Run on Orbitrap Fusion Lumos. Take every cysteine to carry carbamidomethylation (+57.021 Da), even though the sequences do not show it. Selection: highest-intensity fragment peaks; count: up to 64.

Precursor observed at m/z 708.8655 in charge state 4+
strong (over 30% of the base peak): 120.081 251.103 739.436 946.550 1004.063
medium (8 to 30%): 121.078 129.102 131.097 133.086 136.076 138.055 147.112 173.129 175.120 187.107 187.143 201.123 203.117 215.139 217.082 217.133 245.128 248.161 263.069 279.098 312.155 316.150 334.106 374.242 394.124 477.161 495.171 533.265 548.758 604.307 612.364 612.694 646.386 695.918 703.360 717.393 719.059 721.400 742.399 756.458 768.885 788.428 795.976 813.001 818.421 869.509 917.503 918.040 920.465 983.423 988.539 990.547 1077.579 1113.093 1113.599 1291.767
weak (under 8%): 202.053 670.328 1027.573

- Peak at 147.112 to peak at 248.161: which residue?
  Delta = 101.049; match: threonine (T) (residue mass 101.048).

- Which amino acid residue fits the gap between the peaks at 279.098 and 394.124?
  The separation is 115.026, consistent with aspartate (D) at residue mass 115.027.

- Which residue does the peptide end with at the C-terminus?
  It is lysine (K).

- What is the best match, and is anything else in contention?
  DYDTIAM[+15.9949]DGPFISVGILKDKIFETK - almost certain

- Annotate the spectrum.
  120.081 is imm. F | 129.102 is y(1)-H2O | 136.076 is imm. Y | 147.112 is y(1) | 173.129 is IS-CO internal | 187.107 is SV internal | 187.143 is TI-CO internal | 201.123 is IS internal | 215.139 is TI internal | 217.082 is DT internal | 217.133 is PF-CO internal | 245.128 is PF internal | 248.161 is y(2) | 251.103 is a(2) | 263.069 is M[+15.9949]D internal | 279.098 is b(2) | 334.106 is AM[+15.9949]D internal | 394.124 is b(3) | 477.161 is b(4)-H2O | 495.171 is b(4) | 612.364 is y(16)+++ | 612.694 is y(16)+++ M+1 | 646.386 is y(11)++ | 695.918 is y(12)++ | 739.436 is y(13)++ | 742.399 is y(20)+++ | 795.976 is y(14)++ | 869.509 is y(15)++ | 918.040 is y(16)++ | 946.550 is y(17)++ | 1004.063 is y(18)++ | 1077.579 is y(19)++ | 1113.093 is y(20)++ | 1113.599 is y(20)++ M+1 | 1291.767 is y(11)

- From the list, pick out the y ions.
  y1, y2, y11, y12, y13, y14, y15, y16, y17, y18, y19 and y20.

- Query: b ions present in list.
  b2, b3 and b4.

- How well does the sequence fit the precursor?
  That is an error of +0.9 ppm, since the calculated m/z is 708.8649.

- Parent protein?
  E3 ubiquitin ligase PQT3-like (At5g47430, B9DFV2), residues 12 to 36.